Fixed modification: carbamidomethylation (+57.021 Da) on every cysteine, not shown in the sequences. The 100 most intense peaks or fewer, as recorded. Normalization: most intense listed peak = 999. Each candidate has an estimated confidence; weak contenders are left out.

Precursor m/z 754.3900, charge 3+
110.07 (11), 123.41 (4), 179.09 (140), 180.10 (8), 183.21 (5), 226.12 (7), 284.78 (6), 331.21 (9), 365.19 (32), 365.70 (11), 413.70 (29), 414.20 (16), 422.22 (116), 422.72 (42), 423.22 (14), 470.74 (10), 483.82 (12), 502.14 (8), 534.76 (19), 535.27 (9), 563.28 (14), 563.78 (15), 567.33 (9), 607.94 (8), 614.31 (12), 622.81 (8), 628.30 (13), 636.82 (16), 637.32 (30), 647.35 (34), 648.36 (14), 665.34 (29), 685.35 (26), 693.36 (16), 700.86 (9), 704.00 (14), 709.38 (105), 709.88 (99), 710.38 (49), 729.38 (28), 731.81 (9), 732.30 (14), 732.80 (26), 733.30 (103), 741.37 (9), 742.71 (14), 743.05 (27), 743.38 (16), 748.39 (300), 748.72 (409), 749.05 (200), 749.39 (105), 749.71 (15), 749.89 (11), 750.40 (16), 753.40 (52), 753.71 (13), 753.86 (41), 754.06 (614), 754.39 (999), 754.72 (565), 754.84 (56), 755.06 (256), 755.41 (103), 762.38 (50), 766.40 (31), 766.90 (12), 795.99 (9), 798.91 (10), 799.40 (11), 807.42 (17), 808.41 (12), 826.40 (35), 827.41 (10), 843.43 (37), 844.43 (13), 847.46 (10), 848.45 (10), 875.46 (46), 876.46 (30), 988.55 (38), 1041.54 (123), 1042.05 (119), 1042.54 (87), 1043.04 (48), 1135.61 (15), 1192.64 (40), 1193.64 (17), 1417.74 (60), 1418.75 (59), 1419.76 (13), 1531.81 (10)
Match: [Acetyl]-HVAATAHNPQGFLIDTSQGVR [confident]
Mods: acetylation on the N-terminus
Formula: C98H153N31O31
Monoisotopic mass: 2260.1349 Da
Explained intensity: 68%
Bonds covered: 10 of 20
Precursor neutral mass: 2260.148 Da
Assignments: precursor(3+) (754.39) | precursor(3+) M+1 (754.72) | precursor-18(3+) M+1 (748.72) | precursor-18(3+) (748.39) | precursor(3+) M+2 (755.06) | precursor-18(3+) M+2 (749.05) | y20(2+) (1041.54) | y20(2+) M+1 (1042.05) | y13(2+) (709.38) | precursor-18(3+) M+3 (749.39) | y13(2+) M+1 (709.88) | y13 (1417.74) | y13 M+1 (1418.75) | y7 (762.38) | y13(2+) M+2 (710.38) | y8 (875.46) | y11 (1192.64) | y9 (988.55) | b8-18 (826.40) | y6 (647.35) | y14(2+) (766.40) | b12(2+) (637.32) | y8 M+1 (876.46) | b8-18(2+) (413.70) | b13-17(2+) (685.35) | y11 M+1 (1193.64) | b14(2+) (750.40) | b8-18(2+) M+1 (414.20) | y10 (1135.61) | b11(2+) (563.78) | y6 M+1 (648.36) | y13 M+2 (1419.76) | b12-18(2+) (628.30) | y14(2+) M+1 (766.90) | H immonium (110.07) | b15-17(2+) (799.40) | b15-18(2+) (798.91) | b8-18 M+1 (827.41) | y14 (1531.81) | y13-17(2+) (700.86) | b14-18(2+) (741.37) | b10(2+) (535.27) | y3 (331.21) | PQ internal (226.12)

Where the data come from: Organism of origin: Homo sapiens. Digestion was done with trypsin. The method of fragmentation was HCD.